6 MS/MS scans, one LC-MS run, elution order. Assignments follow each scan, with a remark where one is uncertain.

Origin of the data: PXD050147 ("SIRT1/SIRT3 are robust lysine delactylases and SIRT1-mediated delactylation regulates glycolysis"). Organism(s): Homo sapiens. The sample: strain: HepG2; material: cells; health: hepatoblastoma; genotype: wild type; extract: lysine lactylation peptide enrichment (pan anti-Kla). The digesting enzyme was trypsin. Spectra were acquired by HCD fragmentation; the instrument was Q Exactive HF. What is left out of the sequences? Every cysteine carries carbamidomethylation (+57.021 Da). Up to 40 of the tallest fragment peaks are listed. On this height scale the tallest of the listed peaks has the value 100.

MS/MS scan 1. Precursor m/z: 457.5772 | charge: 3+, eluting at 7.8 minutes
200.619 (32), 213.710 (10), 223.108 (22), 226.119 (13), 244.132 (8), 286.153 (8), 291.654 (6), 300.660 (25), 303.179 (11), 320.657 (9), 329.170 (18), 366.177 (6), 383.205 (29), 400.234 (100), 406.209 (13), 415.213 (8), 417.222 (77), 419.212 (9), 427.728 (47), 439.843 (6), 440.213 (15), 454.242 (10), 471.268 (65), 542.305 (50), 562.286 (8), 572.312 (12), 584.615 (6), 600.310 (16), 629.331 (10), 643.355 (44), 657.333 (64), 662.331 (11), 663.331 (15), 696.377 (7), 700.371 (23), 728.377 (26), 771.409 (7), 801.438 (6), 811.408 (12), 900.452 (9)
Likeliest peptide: RENK[Lactyl]GATAAPQR
P(correct): 90%
PTMs: lactylation on K4
Bond coverage: 8 of 11
Protein's organism: Homo sapiens
Matched peaks: 200.619 [y3 2+] | 226.119 [PQ internal] | 244.132 [ATA internal] | 286.153 [b2] | 291.654 [b4-H2O 2+] | 300.660 [b4 2+] | 303.179 [y2] | 320.657 [b5-NH3 2+] | 329.170 [b5 2+] | 383.205 [y3-NH3] | 400.234 [y3] | 406.209 [b7-H2O 2+] | 415.213 [b7 2+] | 454.242 [y4-NH3] | 471.268 [y4] | 542.305 [y5] | 600.310 [b4] | 643.355 [y6] | 657.333 [b5] | 696.377 [y7-H2O] | 700.371 [a6] | 728.377 [b6] | 771.409 [y8] | 811.408 [b7-H2O] | 900.452 [b8]

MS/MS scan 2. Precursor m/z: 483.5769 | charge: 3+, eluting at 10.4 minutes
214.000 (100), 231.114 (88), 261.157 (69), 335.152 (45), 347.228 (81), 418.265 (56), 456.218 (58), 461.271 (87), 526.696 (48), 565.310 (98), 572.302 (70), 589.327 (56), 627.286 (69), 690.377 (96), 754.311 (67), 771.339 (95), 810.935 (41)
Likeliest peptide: RPSDGNSGLM[Oxidation]AK[Lactyl]K
P(correct): 90%
PTMs: oxidation on M10 and lactylation on K12
Bond coverage: 6 of 12
Protein's organism: Homo sapiens
Matched peaks: 347.228 [y2] | 418.265 [y3] | 456.218 [b4] | 565.310 [y4] | 627.286 [b6] | 754.311 [b8-NH3] | 771.339 [b8]

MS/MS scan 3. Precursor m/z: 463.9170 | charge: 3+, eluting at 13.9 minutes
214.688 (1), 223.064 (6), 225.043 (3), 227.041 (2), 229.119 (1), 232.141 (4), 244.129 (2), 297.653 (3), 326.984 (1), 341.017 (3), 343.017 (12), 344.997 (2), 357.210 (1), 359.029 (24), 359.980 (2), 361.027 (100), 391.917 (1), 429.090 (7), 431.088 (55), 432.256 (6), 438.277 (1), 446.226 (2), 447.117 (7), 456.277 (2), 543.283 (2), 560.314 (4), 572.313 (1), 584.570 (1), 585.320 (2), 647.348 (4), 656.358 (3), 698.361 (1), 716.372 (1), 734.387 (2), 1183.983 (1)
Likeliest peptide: KDIVEASSQK[Lactyl]GR
P(correct): 40%
Matched peaks: 232.141 [y2] | 244.129 [b2] | 357.210 [b3] | 432.256 [y3] | 438.277 [b4-H2O] | 456.277 [b4] | 543.283 [y4-NH3] | 560.314 [y4] | 585.320 [b5] | 647.348 [y5] | 656.358 [b6] | 716.372 [y6-H2O] | 734.387 [y6]

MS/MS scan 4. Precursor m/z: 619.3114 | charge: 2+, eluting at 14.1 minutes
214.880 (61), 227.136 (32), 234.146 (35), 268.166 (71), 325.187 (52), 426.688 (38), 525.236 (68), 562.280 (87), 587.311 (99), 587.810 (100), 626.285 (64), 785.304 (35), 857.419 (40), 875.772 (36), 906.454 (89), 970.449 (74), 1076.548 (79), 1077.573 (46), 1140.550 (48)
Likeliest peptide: PGLGSK[Lactyl]TGSM[Oxidation]SK
P(correct): 90%
PTMs: lactylation on K6 and oxidation on M10
Bond coverage: 7 of 11
Protein's organism: Homo sapiens
Matched peaks: 234.146 [y2] | 268.166 [b3] | 325.187 [b4] | 525.236 [y5] | 562.280 [y6-CH4SO] | 587.311 [p-CH4SO 2+] | 587.810 [p-CH4SO 2+ 13C] | 626.285 [y6] | 857.419 [b9] | 906.454 [y9-CH4SO] | 970.449 [y9] | 1140.550 [y11]

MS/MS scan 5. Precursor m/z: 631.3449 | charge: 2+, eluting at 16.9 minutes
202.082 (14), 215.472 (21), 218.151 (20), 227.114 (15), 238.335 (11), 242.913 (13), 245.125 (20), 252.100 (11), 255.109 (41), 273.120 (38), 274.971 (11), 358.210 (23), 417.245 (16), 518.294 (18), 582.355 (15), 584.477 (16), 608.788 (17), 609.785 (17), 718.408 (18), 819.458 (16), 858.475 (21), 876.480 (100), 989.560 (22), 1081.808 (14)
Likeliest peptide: GGSALGTK[Lactyl]TAQAK
P(correct): 90%
PTMs: lactylation on K8
Bond coverage: 8 of 12
Protein's organism: Homo sapiens
Matched peaks: 202.082 [b3] | 218.151 [y2] | 245.125 [a4] | 255.109 [b4-H2O] | 273.120 [b4] | 417.245 [y4] | 518.294 [y5] | 718.408 [y6] | 819.458 [y7] | 858.475 [y8-H2O] | 876.480 [y8] | 989.560 [y9]

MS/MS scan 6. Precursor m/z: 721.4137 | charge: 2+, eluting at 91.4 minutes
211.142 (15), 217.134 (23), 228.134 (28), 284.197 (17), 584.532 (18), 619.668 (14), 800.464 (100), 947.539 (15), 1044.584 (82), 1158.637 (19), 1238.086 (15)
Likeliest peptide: GIINPFPASK[Lactyl]GIR
P(correct): 35%
Matched peaks: 228.134 [IN internal] | 284.197 [b3] | 800.464 [y7] | 947.539 [y8] | 1044.584 [y9] | 1158.637 [y10]